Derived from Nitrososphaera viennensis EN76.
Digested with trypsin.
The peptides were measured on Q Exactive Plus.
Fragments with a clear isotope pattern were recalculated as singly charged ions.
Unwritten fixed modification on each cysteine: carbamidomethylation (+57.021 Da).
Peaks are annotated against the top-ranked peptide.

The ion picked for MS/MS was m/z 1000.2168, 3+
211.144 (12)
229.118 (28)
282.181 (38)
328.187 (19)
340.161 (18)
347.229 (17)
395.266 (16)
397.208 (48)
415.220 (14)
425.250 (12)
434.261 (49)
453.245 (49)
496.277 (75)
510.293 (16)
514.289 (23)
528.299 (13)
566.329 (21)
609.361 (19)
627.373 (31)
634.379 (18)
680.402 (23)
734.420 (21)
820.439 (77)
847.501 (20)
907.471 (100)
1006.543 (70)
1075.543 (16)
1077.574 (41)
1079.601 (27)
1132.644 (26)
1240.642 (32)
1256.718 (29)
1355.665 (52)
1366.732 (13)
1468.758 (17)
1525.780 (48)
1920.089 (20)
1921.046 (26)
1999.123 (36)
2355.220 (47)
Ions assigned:
y3 +TVK: 347.229
y4 +S: 434.261
y6 +SI: 634.379
y8 +GE: 820.439
y9 +S: 907.471
y10 +V: 1006.543
y11 +A: 1077.574
y12 +Y: 1240.642
y13 +D: 1355.665
y14 +L: 1468.758
y15 +G: 1525.780
b2 +EV: 229.118
b3 +V: 328.187
b4 +S: 415.220
b5 +V: 514.289
b6 +L: 627.373
b11: 1079.601
y24-NH3: 2355.220
b4-H2O: 397.208
b5-H2O: 496.277
b6-H2O: 609.361
int LP: 211.144
int LPA: 282.181
int PAGN: 340.161
int IPAL: 395.266
int PAGNI: 453.245
Best hit: EVVSVLPAGNIPALLGLDYAVSGESISTVK - 0.99
Calculated mass: 2997.6274 Da
Precursor mass error: +0.4 ppm
Explained intensity: 77%
Cleavages seen: 17 of 29
Protein match: Elongation factor 2 (fusA, A0A060HQK7)
Residues: 380-409
Organism: Nitrososphaera viennensis